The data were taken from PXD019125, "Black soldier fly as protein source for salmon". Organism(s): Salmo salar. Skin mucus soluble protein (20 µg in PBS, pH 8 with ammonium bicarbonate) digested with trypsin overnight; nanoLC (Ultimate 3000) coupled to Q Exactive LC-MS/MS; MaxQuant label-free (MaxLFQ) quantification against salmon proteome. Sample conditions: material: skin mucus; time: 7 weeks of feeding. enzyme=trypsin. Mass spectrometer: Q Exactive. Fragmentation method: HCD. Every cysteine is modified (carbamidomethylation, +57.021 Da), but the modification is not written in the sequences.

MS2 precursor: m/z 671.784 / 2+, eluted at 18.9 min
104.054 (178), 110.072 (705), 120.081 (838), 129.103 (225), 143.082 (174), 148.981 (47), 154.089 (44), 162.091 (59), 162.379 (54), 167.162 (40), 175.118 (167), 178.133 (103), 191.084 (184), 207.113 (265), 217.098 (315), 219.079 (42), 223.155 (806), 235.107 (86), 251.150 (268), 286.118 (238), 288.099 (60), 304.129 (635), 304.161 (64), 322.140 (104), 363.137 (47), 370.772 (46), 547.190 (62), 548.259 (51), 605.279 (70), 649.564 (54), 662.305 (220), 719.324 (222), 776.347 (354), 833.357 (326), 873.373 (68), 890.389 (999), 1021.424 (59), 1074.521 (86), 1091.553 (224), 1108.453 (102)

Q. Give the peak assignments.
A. 175.12 = y1, 548.26 = y6, 605.28 = y7, 662.31 = y8, 719.32 = y9, 776.35 = y10, 833.36 = y11, 890.39 = y12, 1021.42 = y13, 1108.45 = y14, 235.11 = b2, 322.14 = b3, 873.37 = y12-NH3, 217.10 = b2-H2O, 304.13 = b3-H2O, 207.11 = a2, 191.08 = int SM-CO, 219.08 = int SM, 104.05 = Imm-M, 120.08 = Imm-F

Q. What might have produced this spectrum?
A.
1. FSSMGGGGGGGGGAMR - very strong, 99%

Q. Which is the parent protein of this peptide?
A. Keratin, type I cytoskeletal 13 isoform X2 (LOC106587764, A0A1S3PW20), residues 37 to 52.